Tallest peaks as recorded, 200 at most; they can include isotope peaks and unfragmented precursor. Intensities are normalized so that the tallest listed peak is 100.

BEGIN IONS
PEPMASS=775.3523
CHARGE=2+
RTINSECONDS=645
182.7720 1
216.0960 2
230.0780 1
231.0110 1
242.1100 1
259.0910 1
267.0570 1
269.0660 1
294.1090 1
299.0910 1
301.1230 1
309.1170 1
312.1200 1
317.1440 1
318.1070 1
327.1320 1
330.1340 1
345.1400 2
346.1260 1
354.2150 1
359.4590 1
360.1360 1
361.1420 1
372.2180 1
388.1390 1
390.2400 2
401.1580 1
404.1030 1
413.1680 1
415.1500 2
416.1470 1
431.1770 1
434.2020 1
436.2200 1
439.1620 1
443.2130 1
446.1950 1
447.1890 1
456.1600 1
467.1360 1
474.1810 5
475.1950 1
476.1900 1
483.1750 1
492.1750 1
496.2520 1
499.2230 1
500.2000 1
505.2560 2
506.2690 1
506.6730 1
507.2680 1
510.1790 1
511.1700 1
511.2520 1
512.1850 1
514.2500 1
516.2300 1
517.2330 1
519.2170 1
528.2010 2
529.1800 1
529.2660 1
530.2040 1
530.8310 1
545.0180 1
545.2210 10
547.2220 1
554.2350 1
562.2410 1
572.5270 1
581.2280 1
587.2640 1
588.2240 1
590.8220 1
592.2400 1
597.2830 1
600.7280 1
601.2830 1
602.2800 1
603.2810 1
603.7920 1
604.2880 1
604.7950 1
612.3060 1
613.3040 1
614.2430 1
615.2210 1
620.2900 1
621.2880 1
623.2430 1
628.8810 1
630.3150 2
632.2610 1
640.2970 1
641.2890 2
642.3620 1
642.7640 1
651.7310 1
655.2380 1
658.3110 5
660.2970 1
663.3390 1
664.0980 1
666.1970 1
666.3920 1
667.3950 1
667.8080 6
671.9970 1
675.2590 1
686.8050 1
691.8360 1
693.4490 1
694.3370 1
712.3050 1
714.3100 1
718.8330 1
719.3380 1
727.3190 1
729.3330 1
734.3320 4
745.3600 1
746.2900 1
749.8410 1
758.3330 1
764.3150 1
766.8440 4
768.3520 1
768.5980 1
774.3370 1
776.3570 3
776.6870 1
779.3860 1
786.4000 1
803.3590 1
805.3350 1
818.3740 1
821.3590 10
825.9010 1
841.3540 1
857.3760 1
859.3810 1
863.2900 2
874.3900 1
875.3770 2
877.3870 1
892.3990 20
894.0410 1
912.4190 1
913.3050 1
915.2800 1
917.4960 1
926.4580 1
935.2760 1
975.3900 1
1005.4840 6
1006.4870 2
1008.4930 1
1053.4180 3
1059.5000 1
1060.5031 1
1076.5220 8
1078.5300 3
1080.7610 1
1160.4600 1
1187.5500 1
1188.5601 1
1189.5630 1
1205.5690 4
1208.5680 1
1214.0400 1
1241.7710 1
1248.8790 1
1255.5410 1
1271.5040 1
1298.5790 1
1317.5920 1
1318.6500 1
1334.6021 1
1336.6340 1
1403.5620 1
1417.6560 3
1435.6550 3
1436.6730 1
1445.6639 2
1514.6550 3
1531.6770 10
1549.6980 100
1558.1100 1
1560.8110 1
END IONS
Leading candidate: NTEEAIASNDDKDK (confident, 99%)
PTMs: none; Chemical formula: C61H100N18O29; Monoisotopic mass: 1548.6904 Da; Backbone bonds with an ion: 11 of 13; Protein: Membrane-bound lytic murein transglycosylase D (SAMN05444388_108155, A0A1M5RI78); Location: 467-480; Organism: Flavobacterium johnsoniae
Labelled peaks: y3 = 390.2400, y4 = 505.2560, y5 = 620.2900, y6 = 734.3320, y7 = 821.3590, y8 = 892.3990, y9 = 1005.4840, y10 = 1076.5220, y11 = 1205.5690, y12 = 1334.6021, y12++ = 667.8080, y13 = 1435.6550, b2 = 216.0960, b3 = 345.1400, b4 = 474.1810, b5 = 545.2210, b6 = 658.3110, b7 = 729.3330, b11 = 1160.4600, y3-H2O = 372.2180, y5-H2O = 602.2800, y7-H2O = 803.3590, y8-H2O = 874.3900, y8-NH3 = 875.3770, y10-NH3 = 1059.5000, y11-H2O = 1187.5500, y12-NH3 = 1317.5920, y13-H2O = 1417.6560, b3-H2O = 327.1320, b5-NH3 = 528.2010, b6-H2O = 640.2970, b6-NH3 = 641.2890, b7-NH3 = 712.3050, b9-H2O = 912.4190, a3 = 317.1440, prec-NH3++ = 766.8440, prec = 1549.6980, int(ND) = 230.0780, int(EE) = 259.0910, int(TEEA) = 431.1770, int(EEAI) = 443.2130, y5-H2O 13C = 603.2810, y5-H2O 13C2 = 604.2880, y5 13C = 621.2880, y9 13C = 1006.4870, y10-NH3 13C = 1060.5031, y11-H2O 13C = 1188.5601, y11-H2O 13C2 = 1189.5630

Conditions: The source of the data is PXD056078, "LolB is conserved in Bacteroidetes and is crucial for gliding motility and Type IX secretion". This one is from Flavobacterium johnsoniae. Proteins were subjected to digestion with trypsin. These spectra were measured on timsTOF Pro.